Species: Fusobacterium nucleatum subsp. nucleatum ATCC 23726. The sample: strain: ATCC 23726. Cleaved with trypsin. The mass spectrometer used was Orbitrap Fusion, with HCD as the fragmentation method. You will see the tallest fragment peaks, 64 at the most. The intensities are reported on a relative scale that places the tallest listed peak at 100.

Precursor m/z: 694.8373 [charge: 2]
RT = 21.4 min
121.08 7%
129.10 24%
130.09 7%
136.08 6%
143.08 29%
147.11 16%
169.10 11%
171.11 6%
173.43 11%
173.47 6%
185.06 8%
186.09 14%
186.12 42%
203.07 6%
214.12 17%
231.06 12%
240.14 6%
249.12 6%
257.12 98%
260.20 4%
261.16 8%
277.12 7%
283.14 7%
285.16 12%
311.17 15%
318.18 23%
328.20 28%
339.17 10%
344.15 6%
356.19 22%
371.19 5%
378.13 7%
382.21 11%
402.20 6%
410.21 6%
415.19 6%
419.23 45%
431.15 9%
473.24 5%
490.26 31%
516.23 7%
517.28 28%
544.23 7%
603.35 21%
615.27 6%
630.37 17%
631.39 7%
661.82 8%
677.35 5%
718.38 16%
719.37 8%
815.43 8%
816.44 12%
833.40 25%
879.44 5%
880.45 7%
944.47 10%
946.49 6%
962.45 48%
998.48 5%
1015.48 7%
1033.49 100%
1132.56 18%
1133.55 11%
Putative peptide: AANVAEDDLATGNK
Match confidence: confident
Modifications: none
Elemental formula: C56H93N17O24
Calculated monoisotopic mass: 1387.6579 Da
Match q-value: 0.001
Organism: Fusobacterium nucleatum
Specificity: one end was not made by the enzyme
Stretches of unproven order: none
Matched peaks:
ion	m/z
y1-H2O	129.10
y1-NH3	130.09
b2	143.08
y1	147.11
int VA	171.11
int AN	186.09
int NV-CO	186.12
int DD-CO	203.07
int NV	214.12
int DD	231.06
b3	257.12
y2	261.16
int ANV	285.16
y3	318.18
a4	328.20
b4-NH3	339.17
b4	356.19
y4-NH3	402.20
b5-NH3	410.21
y4	419.23
int AEDD	431.15
y5-NH3	473.24
y5	490.26
y6	603.35
y7	718.38
y8	833.40
y9	962.45
y10-H2O	1015.48
y10	1033.49
y11	1132.56